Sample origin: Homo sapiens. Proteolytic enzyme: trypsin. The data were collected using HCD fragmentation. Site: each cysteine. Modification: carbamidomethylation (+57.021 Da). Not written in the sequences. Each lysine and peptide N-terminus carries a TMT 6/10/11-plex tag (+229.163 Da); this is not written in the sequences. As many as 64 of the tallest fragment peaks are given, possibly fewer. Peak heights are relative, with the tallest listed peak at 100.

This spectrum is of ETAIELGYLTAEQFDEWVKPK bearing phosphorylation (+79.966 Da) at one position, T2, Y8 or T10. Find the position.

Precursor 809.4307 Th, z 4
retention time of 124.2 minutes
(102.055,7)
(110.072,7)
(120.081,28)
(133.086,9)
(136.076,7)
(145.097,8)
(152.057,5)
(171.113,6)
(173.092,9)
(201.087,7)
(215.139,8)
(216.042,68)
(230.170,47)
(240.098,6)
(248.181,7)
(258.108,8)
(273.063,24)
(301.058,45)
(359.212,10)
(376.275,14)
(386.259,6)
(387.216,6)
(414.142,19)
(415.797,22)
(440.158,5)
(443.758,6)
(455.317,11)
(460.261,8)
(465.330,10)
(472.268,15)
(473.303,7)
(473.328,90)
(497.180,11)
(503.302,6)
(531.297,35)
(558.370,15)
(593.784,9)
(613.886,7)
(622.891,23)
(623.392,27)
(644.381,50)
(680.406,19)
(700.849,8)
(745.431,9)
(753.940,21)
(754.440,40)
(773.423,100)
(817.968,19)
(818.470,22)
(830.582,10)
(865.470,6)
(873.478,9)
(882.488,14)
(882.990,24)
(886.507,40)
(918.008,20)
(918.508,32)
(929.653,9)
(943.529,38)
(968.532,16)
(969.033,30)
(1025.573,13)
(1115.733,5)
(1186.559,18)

The site is Y8, and the peptide is written ETAIELGY[Phospho]LTAEQFDEWVKPK. Judged by y12^2 at 968.532 and b8 at 1186.559, the fit is to Y8 and not to T10. With the modification on Y8 there is a fit to b4 at 644.381, b5 at 773.423 and b6 at 886.507; with it on T2 there is not.

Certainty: 99%
Ion assignments:
b5 773.423
y2 473.328
Imm-Y(ph) 216.042
b4 644.381
tag ion 230.170
int GY[Phospho] 301.058
b6 886.507
b7 943.529
b3 531.297
y11^2 13C 918.508
y12^2 13C 969.033
Imm-F 120.081
y6^2 13C 623.392
y10^2 13C 882.990
int GY[Phospho]-28 273.063
y6^2 622.891
y3^2 415.797
y9^2 13C 818.470
y8^2 753.940
y11^2 918.008
int LGY[Phospho] 414.142
y7^2 680.406
y9^2 817.968
b8 1186.559
y12^2 968.532
y5^2 558.370
y10^2 882.488
y1 376.275
y2-18 455.317
b1 359.212
y4^2 465.330
y3 830.582
y10-18^2 873.478
y8-17^2 745.431
y4 929.653
int TA 173.092
int LT 215.139
int EQ 258.108
int TA-28 145.097
b2 460.261
Imm-E 102.055
Imm-Y 136.076
y6-18^2 613.886
int AE 201.087
int LG 171.113
int EQ-18 240.098
a3 503.302
y5 1115.733